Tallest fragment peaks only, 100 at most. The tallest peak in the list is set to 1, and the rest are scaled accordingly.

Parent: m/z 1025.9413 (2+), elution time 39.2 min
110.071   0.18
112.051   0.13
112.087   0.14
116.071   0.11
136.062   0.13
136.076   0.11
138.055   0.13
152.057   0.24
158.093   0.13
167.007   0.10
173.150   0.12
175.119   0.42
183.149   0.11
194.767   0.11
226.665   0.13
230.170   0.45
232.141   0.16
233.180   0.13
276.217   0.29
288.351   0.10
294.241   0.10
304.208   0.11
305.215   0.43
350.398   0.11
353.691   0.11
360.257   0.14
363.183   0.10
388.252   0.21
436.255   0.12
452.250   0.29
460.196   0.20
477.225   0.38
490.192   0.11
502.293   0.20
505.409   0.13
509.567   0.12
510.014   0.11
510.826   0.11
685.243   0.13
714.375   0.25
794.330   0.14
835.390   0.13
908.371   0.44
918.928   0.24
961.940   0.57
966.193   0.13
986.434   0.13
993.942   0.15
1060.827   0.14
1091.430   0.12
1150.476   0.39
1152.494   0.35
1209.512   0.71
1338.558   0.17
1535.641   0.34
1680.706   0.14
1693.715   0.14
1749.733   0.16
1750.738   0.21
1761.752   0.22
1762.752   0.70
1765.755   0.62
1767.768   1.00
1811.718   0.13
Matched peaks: 175.119 [y1] | 232.141 [y2] | 363.183 [y3] | 477.225 [y4] | 794.330 [y7] | 908.371 [y9] | 1152.494 [y11] | 1209.512 [y12] | 1338.558 [y13] | 452.250 [b1] | 158.093 [y1-17] | 460.196 [y4-17] | 1535.641 [y16-64] | 502.293 [b3-64] | 835.390 [b6-64] | 993.942 [p-64^2] | 112.087 [immonium R-17] | 305.215 [tag ion]
Sequences that fit:
  (+304.21)-M(+15.99)GGM(+15.99)EGPFGGGMENMGR: 99%
Mods: a TMTpro tag on the N-terminus, oxidation on M1 and oxidation on M4
Chemical formula: C76[13C]7H132N22[15N]2O28S4
Monoisotopic mass: 2049.8701 Da
Explained intensity: 34%
Backbone bonds with an ion: 10 of 16
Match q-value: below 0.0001
Source protein: Heterogeneous nuclear ribonucleoprotein M (HNRNPM, P52272)
Taxon: Homo sapiens
Measured neutral mass: 2049.868 Da

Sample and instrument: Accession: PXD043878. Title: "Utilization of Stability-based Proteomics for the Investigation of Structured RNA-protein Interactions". The sample was taken from Homo sapiens. The sample: strain: LNCaP; material: nuclear lysate. enzyme=trypsin. Precursors were fragmented using HCD; instrument: Orbitrap Exploris 480.